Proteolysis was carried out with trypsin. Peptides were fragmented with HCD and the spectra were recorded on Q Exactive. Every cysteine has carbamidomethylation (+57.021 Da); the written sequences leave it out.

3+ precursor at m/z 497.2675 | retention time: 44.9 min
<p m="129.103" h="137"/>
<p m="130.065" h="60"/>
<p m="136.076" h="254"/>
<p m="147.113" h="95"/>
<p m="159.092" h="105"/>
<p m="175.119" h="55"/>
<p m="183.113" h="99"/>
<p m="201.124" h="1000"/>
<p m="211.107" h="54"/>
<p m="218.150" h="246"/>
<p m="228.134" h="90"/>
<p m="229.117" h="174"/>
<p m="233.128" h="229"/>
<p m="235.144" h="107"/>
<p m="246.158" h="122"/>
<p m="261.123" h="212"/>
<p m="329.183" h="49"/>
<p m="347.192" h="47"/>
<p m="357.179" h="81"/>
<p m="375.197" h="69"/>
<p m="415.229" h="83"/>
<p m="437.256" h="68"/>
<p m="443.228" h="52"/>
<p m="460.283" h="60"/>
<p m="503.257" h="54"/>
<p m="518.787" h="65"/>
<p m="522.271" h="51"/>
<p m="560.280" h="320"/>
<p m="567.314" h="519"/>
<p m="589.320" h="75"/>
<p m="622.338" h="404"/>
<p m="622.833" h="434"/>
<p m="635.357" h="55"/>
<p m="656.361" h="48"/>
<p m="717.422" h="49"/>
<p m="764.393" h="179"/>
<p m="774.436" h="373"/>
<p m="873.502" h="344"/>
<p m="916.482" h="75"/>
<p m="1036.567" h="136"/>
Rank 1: DLQPYVGKEIEAK
Certainty: 0.99
Mods: none; Formula: C67H108N16O22; Calculated monoisotopic mass: 1488.7824 Da; Precursor error: -1.2 ppm; Intensity explained: 75%; Cleavages seen: 10 of 12; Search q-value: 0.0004
Interpreted peaks:
* 147.11 = y1+
* 218.15 = y2+
* 347.19 = y3+
* 589.32 = y5+
* 717.42 = y6+
* 774.44 = y7+
* 873.50 = y8+
* 437.26 = y8++
* 1036.57 = y9+
* 518.79 = y9++
* 567.31 = y10++
* 229.12 = b2+
* 357.18 = b3+
* 129.10 = y1-H2O+
* 622.34 = y11-H2O++
* 622.83 = y11-NH3++
* 211.11 = b2-H2O+
* 201.12 = a2+
* 329.18 = a3+
* 233.13 = internal PY-CO
* 261.12 = internal PY
* 136.08 = Imm-Y